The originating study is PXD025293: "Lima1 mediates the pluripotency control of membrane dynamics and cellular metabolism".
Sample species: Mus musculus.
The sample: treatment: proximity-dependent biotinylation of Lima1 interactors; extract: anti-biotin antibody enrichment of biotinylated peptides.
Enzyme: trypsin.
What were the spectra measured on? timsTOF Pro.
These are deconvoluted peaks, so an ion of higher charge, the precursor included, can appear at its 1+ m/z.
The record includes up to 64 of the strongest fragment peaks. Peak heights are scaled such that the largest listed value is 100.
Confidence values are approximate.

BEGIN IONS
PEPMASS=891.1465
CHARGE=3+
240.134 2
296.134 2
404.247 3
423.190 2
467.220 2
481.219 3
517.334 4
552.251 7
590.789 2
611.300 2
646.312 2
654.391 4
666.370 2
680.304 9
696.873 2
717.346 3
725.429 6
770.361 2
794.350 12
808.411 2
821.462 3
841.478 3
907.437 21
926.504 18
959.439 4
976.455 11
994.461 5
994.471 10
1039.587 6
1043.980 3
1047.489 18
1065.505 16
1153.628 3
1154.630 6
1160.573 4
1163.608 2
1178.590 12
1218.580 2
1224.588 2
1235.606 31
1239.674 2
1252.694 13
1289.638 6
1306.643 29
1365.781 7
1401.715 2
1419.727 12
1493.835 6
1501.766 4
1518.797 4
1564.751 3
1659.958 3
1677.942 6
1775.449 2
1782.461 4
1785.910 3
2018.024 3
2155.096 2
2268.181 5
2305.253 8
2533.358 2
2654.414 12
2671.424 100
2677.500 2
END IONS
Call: HGTAGGAQNLSALGALVNLSNAHLGSIK, 99%
Modifications: none
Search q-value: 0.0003
Protein match: Proline-, glutamic acid- and leucine-rich protein 1 (Pelp1, Q9DBD5)
Position in protein: 76-103
Protein's organism: Mus musculus
Measured neutral mass: 2670.418 Da
Peptide ends: one end was not made by the enzyme
Order not fixed by the main ion series: H1-T3, S20-N21, G25-K28
Assigned peaks:
b3	296.134
y4	404.247
b6	481.219
y5	517.334
b7	552.251
y6	654.391
b8	680.304
y7	725.429
b9	794.350
b18-NH3 2+	808.411
y8-H2O	821.462
b10	907.437
y9	926.504
b11-H2O	976.455
b11	994.471
y10	1039.587
b12-H2O	1047.489
b12	1065.505
y11	1153.628
b13-H2O	1160.573
b13	1178.590
b14-NH3	1218.580
b14	1235.606
y12	1252.694
b15	1306.643
y13	1365.781
b16-H2O	1401.715
b16	1419.727
y15	1493.835
b17-NH3	1501.766
b17	1518.797
y17-H2O	1659.958
y17	1677.942
b22	2018.024
b23	2155.096
b24	2268.181
y24	2305.253
prec	2671.424